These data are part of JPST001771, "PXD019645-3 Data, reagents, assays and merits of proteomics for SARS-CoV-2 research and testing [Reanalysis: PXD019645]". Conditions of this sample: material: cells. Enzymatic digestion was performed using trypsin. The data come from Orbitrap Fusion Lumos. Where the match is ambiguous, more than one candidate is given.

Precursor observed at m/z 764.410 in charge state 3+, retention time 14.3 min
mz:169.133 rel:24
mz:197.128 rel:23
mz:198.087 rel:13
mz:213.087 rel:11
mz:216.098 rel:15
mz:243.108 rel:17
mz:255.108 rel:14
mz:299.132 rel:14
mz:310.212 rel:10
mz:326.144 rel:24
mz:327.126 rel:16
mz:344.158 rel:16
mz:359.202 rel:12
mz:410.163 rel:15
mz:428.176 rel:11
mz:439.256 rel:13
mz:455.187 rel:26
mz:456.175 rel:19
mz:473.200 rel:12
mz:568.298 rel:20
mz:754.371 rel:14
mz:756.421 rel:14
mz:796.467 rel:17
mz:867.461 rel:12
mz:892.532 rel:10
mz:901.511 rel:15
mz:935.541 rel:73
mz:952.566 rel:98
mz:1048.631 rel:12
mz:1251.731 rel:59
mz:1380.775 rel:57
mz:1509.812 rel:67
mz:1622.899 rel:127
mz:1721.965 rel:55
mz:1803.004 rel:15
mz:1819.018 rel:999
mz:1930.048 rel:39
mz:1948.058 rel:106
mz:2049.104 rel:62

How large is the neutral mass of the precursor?
It is 2290.208 Da, since (m/z − 1.00728) × 3 gives that value.

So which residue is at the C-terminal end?
Arginine, i.e. R.

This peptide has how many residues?
Length: 20 residues.

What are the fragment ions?
- 169.133: internal PV-CO
- 197.128: internal PV
- 198.087: internal NT-H2O
- 216.098: internal NT
- 243.108: b3
- 310.212: internal PVL
- 326.144: b4-H2O
- 327.126: b4-NH3
- 344.158: b4
- 359.202: y3
- 439.256: internal EPVL
- 455.187: b5-H2O
- 456.175: b5-NH3
- 473.200: b5
- 568.298: internal PVLEE
- 754.371: internal PVLEEW
- 935.541: y8-NH3
- 952.566: y8
- 1048.631: y9-NH3
- 1251.731: y10
- 1380.775: y11
- 1509.812: y12
- 1622.899: y13
- 1721.965: y14
- 1819.018: y15
- 1930.048: y16-H2O
- 1948.058: y16
- 2049.104: y17

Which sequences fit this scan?
AGNTEPVLEEWIPVLQRPSR
Conf.: 0.99

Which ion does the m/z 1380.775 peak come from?
m/z 1380.775 is assigned as y11, that is, the last 11 residues (EWIPVLQRPSR), charge 1+.

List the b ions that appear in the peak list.
b3, b4 and b5.